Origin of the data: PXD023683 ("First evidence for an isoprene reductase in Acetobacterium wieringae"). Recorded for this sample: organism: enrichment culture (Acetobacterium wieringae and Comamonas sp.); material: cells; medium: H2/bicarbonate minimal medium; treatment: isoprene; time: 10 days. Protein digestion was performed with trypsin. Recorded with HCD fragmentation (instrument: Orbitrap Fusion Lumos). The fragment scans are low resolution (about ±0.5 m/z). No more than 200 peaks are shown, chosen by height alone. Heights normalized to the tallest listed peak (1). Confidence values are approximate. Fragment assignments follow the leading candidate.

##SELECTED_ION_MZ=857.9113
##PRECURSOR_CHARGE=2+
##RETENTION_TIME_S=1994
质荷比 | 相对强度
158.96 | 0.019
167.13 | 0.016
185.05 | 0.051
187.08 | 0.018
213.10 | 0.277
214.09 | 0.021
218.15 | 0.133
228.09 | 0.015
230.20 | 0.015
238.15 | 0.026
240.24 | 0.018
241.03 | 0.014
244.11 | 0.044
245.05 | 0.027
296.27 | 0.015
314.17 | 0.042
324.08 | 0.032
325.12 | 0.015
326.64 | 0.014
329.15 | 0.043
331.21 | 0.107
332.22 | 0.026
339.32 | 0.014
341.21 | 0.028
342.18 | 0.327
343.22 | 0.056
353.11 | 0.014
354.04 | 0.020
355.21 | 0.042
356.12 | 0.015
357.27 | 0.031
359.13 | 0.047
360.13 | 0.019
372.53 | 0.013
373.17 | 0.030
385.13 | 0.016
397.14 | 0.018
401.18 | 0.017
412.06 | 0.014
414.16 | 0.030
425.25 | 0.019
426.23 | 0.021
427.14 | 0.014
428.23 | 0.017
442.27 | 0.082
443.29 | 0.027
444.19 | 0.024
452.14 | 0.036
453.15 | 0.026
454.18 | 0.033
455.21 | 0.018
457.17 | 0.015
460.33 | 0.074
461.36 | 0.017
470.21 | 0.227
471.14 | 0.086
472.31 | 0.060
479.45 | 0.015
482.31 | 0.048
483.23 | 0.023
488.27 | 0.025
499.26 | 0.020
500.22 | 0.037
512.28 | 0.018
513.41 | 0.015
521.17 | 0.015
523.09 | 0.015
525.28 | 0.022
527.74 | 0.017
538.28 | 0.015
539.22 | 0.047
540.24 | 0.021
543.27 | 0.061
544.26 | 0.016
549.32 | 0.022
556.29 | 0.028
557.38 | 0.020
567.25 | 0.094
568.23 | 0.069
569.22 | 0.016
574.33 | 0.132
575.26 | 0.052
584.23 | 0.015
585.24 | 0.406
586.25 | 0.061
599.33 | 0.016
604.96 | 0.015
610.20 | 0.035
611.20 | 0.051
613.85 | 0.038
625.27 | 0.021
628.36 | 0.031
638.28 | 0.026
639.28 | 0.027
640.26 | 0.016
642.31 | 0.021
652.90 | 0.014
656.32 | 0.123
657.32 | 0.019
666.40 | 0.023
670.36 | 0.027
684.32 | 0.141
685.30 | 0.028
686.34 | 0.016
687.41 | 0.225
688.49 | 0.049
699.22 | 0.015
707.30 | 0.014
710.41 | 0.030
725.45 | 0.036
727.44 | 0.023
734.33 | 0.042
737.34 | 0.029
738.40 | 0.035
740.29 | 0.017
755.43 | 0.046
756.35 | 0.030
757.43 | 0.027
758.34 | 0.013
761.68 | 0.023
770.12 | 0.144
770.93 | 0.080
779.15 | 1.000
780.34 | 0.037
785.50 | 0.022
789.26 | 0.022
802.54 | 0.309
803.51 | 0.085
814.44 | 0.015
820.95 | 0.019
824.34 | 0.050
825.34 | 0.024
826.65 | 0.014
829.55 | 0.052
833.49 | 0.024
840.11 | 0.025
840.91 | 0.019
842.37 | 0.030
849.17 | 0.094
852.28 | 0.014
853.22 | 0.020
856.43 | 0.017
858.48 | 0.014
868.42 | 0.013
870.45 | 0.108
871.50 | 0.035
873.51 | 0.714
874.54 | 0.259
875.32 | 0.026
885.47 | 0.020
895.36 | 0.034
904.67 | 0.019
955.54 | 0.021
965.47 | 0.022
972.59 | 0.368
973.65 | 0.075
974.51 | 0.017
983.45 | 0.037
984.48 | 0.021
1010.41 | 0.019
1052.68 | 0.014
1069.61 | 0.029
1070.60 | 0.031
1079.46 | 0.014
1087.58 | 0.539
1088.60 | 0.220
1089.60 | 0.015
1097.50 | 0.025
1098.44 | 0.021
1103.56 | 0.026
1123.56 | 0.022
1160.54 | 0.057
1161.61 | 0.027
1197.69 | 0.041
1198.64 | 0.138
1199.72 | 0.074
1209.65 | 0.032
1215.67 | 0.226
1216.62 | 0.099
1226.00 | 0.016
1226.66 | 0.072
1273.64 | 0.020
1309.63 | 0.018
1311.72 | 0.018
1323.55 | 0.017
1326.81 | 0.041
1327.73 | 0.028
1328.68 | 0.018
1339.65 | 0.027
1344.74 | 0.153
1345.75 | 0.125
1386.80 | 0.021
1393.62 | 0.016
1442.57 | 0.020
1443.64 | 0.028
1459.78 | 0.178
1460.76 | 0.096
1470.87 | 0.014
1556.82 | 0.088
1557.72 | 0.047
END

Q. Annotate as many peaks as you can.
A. 218.15 = y2 +AK, 331.21 = y3 +L, 460.33 = y4 +E, 574.33 = y5 +N, 687.41 = y6 +L, 802.54 = y7 +D, 873.51 = y8 +A, 972.59 = y9 +V, 1087.58 = y10 +D, 1215.67 = y11 +Q, 1344.74 = y12 +E, 1459.78 = y13 +D, 1556.82 = y14 +P, 779.15 = y14(2+), 500.22 = b5, 628.36 = b6 +Q, 842.37 = b8 +DV, 442.27 = y4-H2O, 955.54 = y9-NH3, 1069.61 = y10-H2O, 1070.60 = y10-NH3, 1197.69 = y11-H2O, 1198.64 = y11-NH3, 770.12 = y14-H2O(2+), 238.15 = b3-H2O, 482.31 = b5-H2O, 610.20 = b6-H2O, 611.20 = b6-NH3, 824.34 = b8-H2O, 895.36 = b9-H2O, 1123.56 = b11-H2O, 885.47 = a9, 849.17 = p-H2O(2+), 461.36 = y4 isotope, 575.26 = y5 isotope, 688.49 = y6 isotope, 803.51 = y7 isotope, 874.54 = y8 isotope, 973.65 = y9 isotope, 1088.60 = y10 isotope, 1199.72 = y11-NH3 isotope, 1216.62 = y11 isotope, 1345.75 = y12 isotope, 1460.76 = y13 isotope, 1557.72 = y14 isotope

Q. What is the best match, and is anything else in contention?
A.
1. GTPDEQDVADLNELAK - 99%

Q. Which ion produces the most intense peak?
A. m/z 779.15: y14(2+), the last 14 residues (PDEQDVADLNELAK), charge 2+.

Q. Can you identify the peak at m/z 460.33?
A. That peak, m/z 460.33, is y4: the last 4 residues (ELAK), charge 1+.

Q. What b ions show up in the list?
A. b5, b6 and b8.

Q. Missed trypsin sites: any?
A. No missed sites.